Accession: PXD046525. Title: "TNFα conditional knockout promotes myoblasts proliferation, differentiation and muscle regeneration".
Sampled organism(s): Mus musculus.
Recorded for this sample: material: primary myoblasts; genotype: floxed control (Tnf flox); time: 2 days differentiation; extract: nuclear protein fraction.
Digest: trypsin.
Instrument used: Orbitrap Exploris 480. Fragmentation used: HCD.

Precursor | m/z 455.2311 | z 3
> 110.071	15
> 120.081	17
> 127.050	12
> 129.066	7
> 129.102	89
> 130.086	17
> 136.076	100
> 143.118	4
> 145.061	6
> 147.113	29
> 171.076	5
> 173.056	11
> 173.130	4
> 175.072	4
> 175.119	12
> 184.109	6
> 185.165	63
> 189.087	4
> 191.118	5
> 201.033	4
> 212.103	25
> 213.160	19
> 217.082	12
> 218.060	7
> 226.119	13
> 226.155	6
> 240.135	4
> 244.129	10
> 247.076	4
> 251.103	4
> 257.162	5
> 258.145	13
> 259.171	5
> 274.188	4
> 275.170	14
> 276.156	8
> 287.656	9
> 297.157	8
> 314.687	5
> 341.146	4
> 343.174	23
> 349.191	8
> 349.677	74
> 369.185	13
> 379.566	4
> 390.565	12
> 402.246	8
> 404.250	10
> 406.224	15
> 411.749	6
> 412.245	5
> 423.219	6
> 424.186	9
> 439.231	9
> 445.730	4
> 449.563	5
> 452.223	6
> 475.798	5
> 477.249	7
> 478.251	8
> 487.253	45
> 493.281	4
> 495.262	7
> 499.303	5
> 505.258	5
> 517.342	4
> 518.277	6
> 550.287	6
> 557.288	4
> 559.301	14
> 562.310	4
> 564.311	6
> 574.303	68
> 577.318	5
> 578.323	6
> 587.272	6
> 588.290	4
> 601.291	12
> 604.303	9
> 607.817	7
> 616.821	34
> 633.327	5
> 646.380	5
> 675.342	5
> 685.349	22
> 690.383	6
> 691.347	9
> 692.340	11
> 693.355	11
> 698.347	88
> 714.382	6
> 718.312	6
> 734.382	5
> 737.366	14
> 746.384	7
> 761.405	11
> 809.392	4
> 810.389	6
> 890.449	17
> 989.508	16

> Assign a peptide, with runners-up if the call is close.
MDKVEDELKEK (prob. 0.99)

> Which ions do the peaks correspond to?
129.102 (y1-H2O); 130.086 (y1-NH3); 147.113 (y1); 247.076 (b2); 258.145 (y2-H2O); 259.171 (y4++); 276.156 (y2); 314.687 (y5-H2O++); 404.250 (y3); 424.186 (b7++); 445.730 (y7++); 449.563 (prec-NH3+++); 495.262 (y8++); 517.342 (y4); 559.301 (y9++); 607.817 (y10-H2O++); 616.821 (y10++); 646.380 (y5); 718.312 (b6); 761.405 (y6); 890.449 (y7); 989.508 (y8)
Probably mixed in: GDYPQAMK (2+, m/z 455.21): 173.056 (b2); 349.191 (y3); 477.249 (y4); 574.303 (y5); 737.366 (y6)